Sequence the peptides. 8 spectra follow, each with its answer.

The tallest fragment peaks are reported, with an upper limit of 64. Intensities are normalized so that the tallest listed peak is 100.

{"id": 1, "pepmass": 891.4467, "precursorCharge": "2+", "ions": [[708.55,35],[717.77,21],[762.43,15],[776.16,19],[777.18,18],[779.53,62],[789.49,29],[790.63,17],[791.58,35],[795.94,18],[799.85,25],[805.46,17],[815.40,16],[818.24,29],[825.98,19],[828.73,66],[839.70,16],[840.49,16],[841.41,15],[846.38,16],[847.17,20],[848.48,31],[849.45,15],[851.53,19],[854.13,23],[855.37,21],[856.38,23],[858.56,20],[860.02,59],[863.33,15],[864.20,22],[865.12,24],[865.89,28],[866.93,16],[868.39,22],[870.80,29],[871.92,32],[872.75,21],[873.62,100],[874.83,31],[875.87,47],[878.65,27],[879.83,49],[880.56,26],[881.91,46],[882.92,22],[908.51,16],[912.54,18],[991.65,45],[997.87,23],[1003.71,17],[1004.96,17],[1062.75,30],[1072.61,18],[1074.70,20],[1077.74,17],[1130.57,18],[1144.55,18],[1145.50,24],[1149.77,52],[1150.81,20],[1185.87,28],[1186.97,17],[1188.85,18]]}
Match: ITDFGVSAVLANSM(ox)GQR
Chance of being right: 90%
Fragment assignments: y6 at 708.55, y7 at 779.53, y9 at 991.65, y10 at 1062.75, y11 at 1149.77, b8 at 791.58, b10 at 1003.71, b11 at 1074.70, b12 at 1188.85, y11 isotope at 1150.81

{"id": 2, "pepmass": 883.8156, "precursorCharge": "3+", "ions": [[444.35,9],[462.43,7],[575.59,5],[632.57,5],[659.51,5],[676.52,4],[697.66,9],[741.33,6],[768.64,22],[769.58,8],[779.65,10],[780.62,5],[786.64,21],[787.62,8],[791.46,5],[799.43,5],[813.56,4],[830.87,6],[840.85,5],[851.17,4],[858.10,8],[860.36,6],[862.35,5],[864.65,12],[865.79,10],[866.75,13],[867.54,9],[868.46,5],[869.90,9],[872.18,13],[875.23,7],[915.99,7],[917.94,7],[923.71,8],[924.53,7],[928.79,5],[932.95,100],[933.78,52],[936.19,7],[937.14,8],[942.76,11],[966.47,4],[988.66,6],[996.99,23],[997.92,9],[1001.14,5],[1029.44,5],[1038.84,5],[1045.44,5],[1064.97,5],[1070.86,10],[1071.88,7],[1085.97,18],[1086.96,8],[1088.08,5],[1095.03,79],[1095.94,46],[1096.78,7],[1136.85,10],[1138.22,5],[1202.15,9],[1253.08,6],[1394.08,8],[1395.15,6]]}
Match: FQSVPVQPGQTSPLLQYFGTLLTK
Chance of being right: 90%
Fragment assignments: y5 at 575.59, y6 at 632.57, y7 at 779.65, y8 at 942.76, y9 at 1070.86, y12 at 1394.08, y12²⁺ at 697.66, y13²⁺ at 741.33, y17²⁺ at 932.95, y18²⁺ at 996.99, y20²⁺ at 1095.03, b4 at 462.43, b7 at 786.64, b17²⁺ at 936.19, y20-H2O²⁺ at 1085.97, b4-H2O at 444.35, b7-H2O at 768.64, b8-NH3 at 866.75, y7 isotope at 780.62, b7 isotope at 787.62, y9 isotope at 1071.88, y12 isotope at 1395.15

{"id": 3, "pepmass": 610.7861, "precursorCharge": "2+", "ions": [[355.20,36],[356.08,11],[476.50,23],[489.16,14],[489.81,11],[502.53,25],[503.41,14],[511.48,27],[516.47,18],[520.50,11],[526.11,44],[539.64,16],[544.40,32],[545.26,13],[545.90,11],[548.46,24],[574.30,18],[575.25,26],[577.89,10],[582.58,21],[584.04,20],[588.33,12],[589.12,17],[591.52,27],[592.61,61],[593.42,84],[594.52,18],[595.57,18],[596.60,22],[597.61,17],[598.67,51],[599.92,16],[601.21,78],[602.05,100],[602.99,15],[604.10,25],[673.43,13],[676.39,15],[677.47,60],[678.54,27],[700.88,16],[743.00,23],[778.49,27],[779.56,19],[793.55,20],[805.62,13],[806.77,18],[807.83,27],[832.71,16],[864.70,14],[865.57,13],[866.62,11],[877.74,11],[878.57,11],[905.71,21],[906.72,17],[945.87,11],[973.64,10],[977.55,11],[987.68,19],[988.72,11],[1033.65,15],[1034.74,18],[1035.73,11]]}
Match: DAEDIESGGISK
Chance of being right: 90%
Fragment assignments: y6 at 548.46, y7 at 677.47, y9 at 905.71, y10 at 1034.74, b5 at 544.40, b6 at 673.43, b10 at 987.68, prec-H2O²⁺ at 602.05, b5 isotope at 545.26, y7 isotope at 678.54, b10 isotope at 988.72, y10 isotope at 1035.73

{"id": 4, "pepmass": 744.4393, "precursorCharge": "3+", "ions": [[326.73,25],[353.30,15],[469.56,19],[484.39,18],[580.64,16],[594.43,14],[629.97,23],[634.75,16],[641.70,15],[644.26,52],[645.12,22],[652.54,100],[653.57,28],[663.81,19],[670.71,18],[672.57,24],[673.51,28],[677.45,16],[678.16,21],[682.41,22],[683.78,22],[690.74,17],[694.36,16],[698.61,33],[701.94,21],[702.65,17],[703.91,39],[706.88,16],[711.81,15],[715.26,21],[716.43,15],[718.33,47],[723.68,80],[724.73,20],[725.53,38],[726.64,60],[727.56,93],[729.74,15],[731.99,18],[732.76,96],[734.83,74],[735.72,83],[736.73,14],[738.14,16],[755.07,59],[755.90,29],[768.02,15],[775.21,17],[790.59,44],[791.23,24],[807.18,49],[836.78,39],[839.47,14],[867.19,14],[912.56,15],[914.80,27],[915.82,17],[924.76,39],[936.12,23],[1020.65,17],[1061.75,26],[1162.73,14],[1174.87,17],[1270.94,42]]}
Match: LGEVLISEELQALLAPAVLPR
Chance of being right: 90%
Fragment assignments: y4 at 484.39, y6 at 652.54, y7 at 723.68, y8 at 836.78, b13²⁺ at 698.61, b14²⁺ at 755.07, b15²⁺ at 790.59, b16²⁺ at 839.47, y6 isotope at 653.57, y7 isotope at 724.73

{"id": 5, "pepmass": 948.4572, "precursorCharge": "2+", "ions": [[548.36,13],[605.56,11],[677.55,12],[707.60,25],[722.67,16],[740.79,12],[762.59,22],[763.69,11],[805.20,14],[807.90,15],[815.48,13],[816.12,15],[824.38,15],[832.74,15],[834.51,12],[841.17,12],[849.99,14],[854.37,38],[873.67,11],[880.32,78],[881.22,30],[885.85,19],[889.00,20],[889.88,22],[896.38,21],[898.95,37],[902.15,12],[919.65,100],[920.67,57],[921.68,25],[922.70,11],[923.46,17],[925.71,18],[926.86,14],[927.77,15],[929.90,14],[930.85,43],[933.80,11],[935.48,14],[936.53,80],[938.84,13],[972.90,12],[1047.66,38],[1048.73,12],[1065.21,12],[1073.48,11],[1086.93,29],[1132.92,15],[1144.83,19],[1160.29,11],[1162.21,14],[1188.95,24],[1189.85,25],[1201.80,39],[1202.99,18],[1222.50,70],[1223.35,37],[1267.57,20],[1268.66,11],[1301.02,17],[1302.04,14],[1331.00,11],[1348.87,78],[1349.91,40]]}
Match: GTEFIFDNSYYAEIVK
Chance of being right: 99%
Fragment assignments: y6 at 722.67, y10 at 1201.80, y11 at 1348.87, y13²⁺ at 805.20, b5 at 548.36, b6-H2O at 677.55, y10 isotope at 1202.99, y11 isotope at 1349.91

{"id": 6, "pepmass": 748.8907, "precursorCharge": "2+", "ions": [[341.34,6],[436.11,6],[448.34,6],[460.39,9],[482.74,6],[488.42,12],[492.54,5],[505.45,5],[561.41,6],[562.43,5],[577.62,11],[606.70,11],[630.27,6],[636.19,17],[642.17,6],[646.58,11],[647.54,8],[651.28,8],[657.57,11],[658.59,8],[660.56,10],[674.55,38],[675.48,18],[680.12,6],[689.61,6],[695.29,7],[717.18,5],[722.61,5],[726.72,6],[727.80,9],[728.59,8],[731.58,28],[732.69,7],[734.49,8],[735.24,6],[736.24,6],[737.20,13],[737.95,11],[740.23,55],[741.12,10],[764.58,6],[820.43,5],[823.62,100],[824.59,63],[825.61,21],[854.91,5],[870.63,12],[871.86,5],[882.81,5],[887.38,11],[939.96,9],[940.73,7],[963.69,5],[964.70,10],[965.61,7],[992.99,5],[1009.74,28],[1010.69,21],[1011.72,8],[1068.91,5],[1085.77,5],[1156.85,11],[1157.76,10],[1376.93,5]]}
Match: LLNFWPSM(ox)FGLR
Chance of being right: 99%
Fragment assignments: y4 at 492.54, y7 at 823.62, y8 at 1009.74, y8²⁺ at 505.45, y9 at 1156.85, y10²⁺ at 636.19, b3 at 341.34, b4 at 488.42, b5 at 674.55, b5-NH3 at 657.57, a4 at 460.39, a5 at 646.58, prec-H2O²⁺ at 740.23, b5 isotope at 675.48, y7 isotope at 824.59, y8 isotope at 1010.69

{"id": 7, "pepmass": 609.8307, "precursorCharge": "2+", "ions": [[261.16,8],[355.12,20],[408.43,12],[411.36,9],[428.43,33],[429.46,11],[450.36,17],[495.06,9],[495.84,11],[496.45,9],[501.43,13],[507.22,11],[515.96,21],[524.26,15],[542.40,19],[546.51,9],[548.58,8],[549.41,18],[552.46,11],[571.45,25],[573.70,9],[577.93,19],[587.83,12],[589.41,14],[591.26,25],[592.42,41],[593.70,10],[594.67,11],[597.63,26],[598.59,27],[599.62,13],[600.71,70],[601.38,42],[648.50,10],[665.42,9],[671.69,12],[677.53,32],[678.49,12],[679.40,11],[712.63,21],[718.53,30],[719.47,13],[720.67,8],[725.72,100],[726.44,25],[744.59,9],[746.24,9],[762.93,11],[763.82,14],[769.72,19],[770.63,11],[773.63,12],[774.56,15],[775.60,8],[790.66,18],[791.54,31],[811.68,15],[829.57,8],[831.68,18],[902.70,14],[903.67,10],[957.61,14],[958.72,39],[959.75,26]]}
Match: DLSLLQVQM(ox)R
Chance of being right: 99%
Fragment assignments: y3 at 450.36, y4 at 549.41, y5 at 677.53, y6 at 790.66, b5 at 542.40, b7 at 769.72, b4-H2O at 411.36, prec-H2O²⁺ at 600.71, y5 isotope at 678.49, b7 isotope at 770.63

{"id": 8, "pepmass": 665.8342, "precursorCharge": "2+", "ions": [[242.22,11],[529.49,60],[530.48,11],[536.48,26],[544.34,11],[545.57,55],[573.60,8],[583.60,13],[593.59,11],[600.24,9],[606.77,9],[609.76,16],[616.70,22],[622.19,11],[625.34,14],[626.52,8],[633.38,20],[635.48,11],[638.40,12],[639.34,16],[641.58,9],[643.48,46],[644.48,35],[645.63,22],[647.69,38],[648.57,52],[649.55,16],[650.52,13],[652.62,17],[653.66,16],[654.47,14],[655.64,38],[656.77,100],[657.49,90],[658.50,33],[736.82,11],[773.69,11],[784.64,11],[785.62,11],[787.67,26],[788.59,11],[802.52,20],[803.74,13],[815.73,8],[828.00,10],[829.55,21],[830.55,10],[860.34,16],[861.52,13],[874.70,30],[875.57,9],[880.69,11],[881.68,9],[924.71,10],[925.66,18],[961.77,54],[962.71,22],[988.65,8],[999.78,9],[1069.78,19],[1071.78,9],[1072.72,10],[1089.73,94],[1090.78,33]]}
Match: LQQSSEEPVASR
Chance of being right: 99%
Fragment assignments: y5 at 529.49, y7 at 787.67, y8 at 874.70, y9 at 961.77, y10 at 1089.73, y10²⁺ at 545.57, y11²⁺ at 609.76, b2 at 242.22, b5 at 544.34, b7 at 802.52, b10 at 1069.78, y6-NH3 at 641.58, y10-NH3 at 1072.72, b7-H2O at 784.64, prec-H2O²⁺ at 656.77, y5 isotope at 530.48, y7 isotope at 788.59, y8 isotope at 875.57, y9 isotope at 962.71, y10 isotope at 1090.78

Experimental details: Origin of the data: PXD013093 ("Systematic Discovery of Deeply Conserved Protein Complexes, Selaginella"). The sample was prepared from Selaginella moellendorffii. The proteins had been digested by trypsin. Analysis was carried out on Orbitrap Fusion Lumos. Fragment m/z values are accurate only to about 0.5.